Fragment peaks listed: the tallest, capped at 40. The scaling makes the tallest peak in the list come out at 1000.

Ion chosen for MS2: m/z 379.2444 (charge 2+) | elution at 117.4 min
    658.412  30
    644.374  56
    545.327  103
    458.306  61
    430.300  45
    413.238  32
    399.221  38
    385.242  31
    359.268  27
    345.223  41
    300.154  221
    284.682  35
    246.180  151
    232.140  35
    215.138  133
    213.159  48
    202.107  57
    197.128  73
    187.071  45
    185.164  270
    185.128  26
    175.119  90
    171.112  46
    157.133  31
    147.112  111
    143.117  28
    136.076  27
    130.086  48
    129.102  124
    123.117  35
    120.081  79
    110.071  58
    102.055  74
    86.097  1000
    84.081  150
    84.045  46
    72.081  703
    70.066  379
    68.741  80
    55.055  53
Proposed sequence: VLDAIVK, 99%
Chemical formula: C35H64N8O10; Calculated mass: 756.4745 Da; Mass error: -0.4 ppm; Share of listed intensity explained: 68%; Backbone bonds with an ion: 6 of 6; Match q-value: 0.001; Species: Danio rerio; Residues the ladder does not order: none
Fragment annotation:
- V immonium, 72.081
- K-NH3 immonium, 84.081
- L/I immonium, 86.097
- y1-H2O, 129.102
- y1-NH3, 130.086
- y1, 147.112
- AI-CO internal, 157.133
- AI internal, 185.128
- a2, 185.164
- DA internal, 187.071
- b2, 213.159
- y2, 246.180
- LDA internal, 300.154
- y3, 359.268
- b4, 399.221
- LDAI internal, 413.238
- y4, 430.300
- y5, 545.327
- y6, 658.412

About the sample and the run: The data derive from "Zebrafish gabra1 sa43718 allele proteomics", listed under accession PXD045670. The sample under study is from Danio rerio. Experimental condition: material: whole brain homogenate. The proteins underwent trypsin digestion. The instrument used was Q Exactive.